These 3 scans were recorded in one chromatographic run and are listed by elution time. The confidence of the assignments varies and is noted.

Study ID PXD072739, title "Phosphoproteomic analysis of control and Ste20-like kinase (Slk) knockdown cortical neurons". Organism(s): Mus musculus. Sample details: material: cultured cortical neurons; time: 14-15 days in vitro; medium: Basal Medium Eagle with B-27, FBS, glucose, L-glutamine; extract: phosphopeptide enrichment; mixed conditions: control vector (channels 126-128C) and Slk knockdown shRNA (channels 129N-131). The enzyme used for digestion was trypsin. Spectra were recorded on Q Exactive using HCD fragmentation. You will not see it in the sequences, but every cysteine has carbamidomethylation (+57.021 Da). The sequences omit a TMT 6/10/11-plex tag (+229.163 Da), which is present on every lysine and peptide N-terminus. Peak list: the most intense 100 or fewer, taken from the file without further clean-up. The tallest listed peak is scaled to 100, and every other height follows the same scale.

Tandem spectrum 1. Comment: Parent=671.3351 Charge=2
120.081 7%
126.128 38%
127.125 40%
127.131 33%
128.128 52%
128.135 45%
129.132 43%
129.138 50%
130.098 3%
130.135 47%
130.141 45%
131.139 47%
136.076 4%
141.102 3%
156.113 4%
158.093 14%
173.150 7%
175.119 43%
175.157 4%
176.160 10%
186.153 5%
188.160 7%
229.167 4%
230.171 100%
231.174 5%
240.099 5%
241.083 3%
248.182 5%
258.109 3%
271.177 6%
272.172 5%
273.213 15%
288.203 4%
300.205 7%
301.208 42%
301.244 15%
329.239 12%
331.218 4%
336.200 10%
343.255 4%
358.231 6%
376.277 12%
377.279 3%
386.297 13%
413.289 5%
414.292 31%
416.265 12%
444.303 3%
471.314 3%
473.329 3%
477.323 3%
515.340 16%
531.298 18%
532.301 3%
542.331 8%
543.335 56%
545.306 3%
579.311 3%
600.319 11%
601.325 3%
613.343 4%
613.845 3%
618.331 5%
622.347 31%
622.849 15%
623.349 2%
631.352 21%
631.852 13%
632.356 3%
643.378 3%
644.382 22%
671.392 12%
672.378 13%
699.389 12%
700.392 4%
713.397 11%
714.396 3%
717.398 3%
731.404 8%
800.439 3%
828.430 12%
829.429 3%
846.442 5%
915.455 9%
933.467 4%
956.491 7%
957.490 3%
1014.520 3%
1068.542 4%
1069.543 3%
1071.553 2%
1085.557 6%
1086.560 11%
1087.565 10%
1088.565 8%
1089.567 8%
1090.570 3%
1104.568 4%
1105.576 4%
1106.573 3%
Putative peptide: VSDS(ph)VEQLR
Estimated confidence: leaning, 70%
Not ruled out: VS(ph)DSVEQLR (doubtful, 25%)
These differ only in where the modification sits.
Peaks accounted for for the first candidate: 126.128 is reporter ion | 127.125 is reporter ion | 127.131 is reporter ion | 128.128 is reporter ion | 128.135 is reporter ion | 129.132 is reporter ion | 129.138 is reporter ion | 130.135 is reporter ion | 130.141 is reporter ion | 131.139 is reporter ion | 158.093 is y1-NH3 | 175.119 is y1 | 230.171 is tag ion | 231.174 is tag ion iso1 | 271.177 is y2-NH3 | 288.203 is y2 | 301.244 is a1 | 329.239 is b1 | 531.298 is b3 | 532.301 is b3 iso1 | 545.306 is y4 | 600.319 is b4-H3PO4 | 601.325 is b4-H3PO4 iso1 | 622.347 is precursor-H3PO4^2+ | 622.849 is precursor-H3PO4^2+ iso1 | 623.349 is precursor-H3PO4^2+ iso2 | 699.389 is b5-H3PO4 | 700.392 is b5-H3PO4 iso1 | 713.397 is y6-H3PO4 | 714.396 is y6-H3PO4 iso1 | 828.430 is b6-H3PO4 | 829.429 is b6-H3PO4 iso1 | 915.455 is y8-H3PO4 | 956.491 is b7-H3PO4 | 957.490 is b7-H3PO4 iso1

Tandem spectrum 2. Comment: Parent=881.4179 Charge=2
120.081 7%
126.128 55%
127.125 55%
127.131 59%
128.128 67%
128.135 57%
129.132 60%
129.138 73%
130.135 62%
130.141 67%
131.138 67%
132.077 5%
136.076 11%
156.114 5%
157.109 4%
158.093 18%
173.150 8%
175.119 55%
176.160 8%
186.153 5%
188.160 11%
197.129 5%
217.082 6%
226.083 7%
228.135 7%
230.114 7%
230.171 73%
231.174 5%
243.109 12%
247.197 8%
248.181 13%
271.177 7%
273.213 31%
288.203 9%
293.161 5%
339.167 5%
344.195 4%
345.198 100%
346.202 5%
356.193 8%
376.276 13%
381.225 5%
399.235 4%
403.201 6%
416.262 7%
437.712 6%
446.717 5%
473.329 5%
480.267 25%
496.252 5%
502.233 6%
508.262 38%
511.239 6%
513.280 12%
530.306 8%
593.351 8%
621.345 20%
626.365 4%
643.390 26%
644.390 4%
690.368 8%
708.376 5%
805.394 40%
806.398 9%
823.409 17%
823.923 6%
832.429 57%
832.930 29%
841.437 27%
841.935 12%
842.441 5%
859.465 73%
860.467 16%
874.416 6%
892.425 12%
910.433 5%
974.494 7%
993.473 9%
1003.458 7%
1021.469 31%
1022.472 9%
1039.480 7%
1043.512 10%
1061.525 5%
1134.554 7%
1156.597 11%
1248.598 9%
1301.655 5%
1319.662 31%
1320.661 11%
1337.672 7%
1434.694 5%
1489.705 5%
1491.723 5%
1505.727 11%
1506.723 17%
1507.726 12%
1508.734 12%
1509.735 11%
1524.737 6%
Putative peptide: DYLS(ph)DSELNQLR
Estimated confidence: confident, 98%
Peaks accounted for: 126.128 is reporter ion | 127.125 is reporter ion | 127.131 is reporter ion | 128.128 is reporter ion | 128.135 is reporter ion | 129.132 is reporter ion | 129.138 is reporter ion | 130.135 is reporter ion | 130.141 is reporter ion | 131.138 is reporter ion | 136.076 is immonium Y | 157.109 is y1-H2O | 158.093 is y1-NH3 | 175.119 is y1 | 217.082 is internal SE | 228.135 is internal LN | 230.171 is tag ion | 231.174 is tag ion iso1 | 243.109 is internal NQ | 271.177 is y2-NH3 | 288.203 is y2 | 345.198 is b1 | 346.202 is b1 iso1 | 356.193 is internal LNQ | 399.235 is y3-NH3 | 416.262 is y3 | 480.267 is a2 | 508.262 is b2 | 513.280 is y4-NH3 | 530.306 is y4 | 593.351 is a3 | 621.345 is b3 | 626.365 is y5-NH3 | 643.390 is y5 | 644.390 is y5 iso1 | 690.368 is b4-H3PO4 | 805.394 is b5-H3PO4 | 806.398 is b5-H3PO4 iso1 | 832.429 is precursor-H3PO4^2+ | 832.930 is precursor-H3PO4^2+ iso1 | 859.465 is y7 | 860.467 is y7 iso1 | 892.425 is b6-H3PO4 | 974.494 is y8 | 1021.469 is b7-H3PO4 | 1022.472 is b7-H3PO4 iso1 | 1043.512 is y9-H3PO4 | 1134.554 is b8-H3PO4 | 1156.597 is y10-H3PO4 | 1248.598 is b9-H3PO4 | 1319.662 is y11-H3PO4 | 1320.661 is y11-H3PO4 iso1

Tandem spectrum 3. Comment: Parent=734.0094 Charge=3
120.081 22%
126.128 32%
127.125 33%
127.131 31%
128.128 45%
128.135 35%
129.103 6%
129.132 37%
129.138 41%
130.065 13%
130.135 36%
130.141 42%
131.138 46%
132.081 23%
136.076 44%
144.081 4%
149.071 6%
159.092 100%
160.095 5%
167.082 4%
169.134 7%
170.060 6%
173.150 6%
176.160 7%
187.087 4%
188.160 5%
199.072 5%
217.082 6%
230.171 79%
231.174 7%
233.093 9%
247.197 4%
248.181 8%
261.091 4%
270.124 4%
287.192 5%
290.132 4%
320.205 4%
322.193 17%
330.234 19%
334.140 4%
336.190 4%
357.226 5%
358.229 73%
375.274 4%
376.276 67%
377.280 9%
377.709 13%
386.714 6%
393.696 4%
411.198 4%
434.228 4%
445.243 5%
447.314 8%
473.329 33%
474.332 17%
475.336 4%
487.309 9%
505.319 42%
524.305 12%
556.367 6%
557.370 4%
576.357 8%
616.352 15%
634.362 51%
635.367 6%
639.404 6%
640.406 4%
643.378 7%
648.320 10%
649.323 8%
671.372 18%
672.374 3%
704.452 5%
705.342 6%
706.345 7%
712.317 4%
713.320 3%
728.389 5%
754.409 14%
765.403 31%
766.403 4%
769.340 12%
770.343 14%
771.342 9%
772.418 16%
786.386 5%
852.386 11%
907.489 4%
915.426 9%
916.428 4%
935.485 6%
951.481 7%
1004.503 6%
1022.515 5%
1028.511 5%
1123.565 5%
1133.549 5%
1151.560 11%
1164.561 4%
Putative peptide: QPS(ph)FTYSEWMEEK
Estimated confidence: confident, 99%
Peaks accounted for: 120.081 is immonium F | 126.128 is reporter ion | 127.125 is reporter ion | 127.131 is reporter ion | 128.128 is reporter ion | 128.135 is reporter ion | 129.132 is reporter ion | 129.138 is reporter ion | 130.135 is reporter ion | 130.141 is reporter ion | 131.138 is reporter ion | 136.076 is immonium Y | 159.092 is immonium W | 160.095 is immonium W iso1 | 199.072 is internal SE-H2O | 217.082 is internal SE | 230.171 is tag ion | 231.174 is tag ion iso1 | 261.091 is internal ME | 330.234 is a1 | 358.229 is b1 | 376.276 is y1 | 377.280 is y1 iso1 | 487.309 is y2-H2O | 505.319 is y2 | 524.305 is b3-H3PO4 | 616.352 is y3-H2O | 634.362 is y3 | 635.367 is y3 iso1 | 671.372 is b4-H3PO4 | 672.374 is b4-H3PO4 iso1 | 765.403 is y4 | 766.403 is y4 iso1 | 772.418 is b5-H3PO4 | 852.386 is b5-H2O | 935.485 is b6-H3PO4 | 951.481 is y5 | 1022.515 is b7-H3PO4 | 1151.560 is b8-H3PO4